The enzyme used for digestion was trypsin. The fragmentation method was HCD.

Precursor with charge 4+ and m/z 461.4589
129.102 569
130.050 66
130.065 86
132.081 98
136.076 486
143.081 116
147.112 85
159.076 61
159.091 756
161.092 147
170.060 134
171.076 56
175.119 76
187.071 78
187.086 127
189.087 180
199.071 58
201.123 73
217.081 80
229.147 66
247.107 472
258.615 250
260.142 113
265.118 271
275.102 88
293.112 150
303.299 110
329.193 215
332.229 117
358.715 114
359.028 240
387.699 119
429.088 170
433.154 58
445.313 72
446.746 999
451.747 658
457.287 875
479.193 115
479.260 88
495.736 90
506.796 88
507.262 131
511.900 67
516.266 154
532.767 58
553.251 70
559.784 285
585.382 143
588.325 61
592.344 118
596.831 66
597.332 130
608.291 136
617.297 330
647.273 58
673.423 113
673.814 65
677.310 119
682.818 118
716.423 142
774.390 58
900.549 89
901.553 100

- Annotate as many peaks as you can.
  129.102,y1-18
136.076,imm(Y)
147.112,y1
159.076,internal-EG-28
159.091,imm(W)
187.071,internal-EG
189.087,internal-SE-28
199.071,internal-SE-18
217.081,internal-SE
229.147,y4^2
260.142,internal-MK
265.118,a2
275.102,b2-18
293.112,b2
358.715,y6^2
433.154,internal-WMD
451.747,y8^2
457.287,y4
479.193,b3
507.262,y9-18^2
516.266,y9^2
559.784,y10^2
585.382,y5
608.291,y11-18^2
617.297,y11^2
673.814,y12-18^2
682.818,y12^2
716.423,y6

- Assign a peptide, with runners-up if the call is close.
  1) EYWMDSEGEMKPGRK - 99%

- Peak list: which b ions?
  b2 and b3.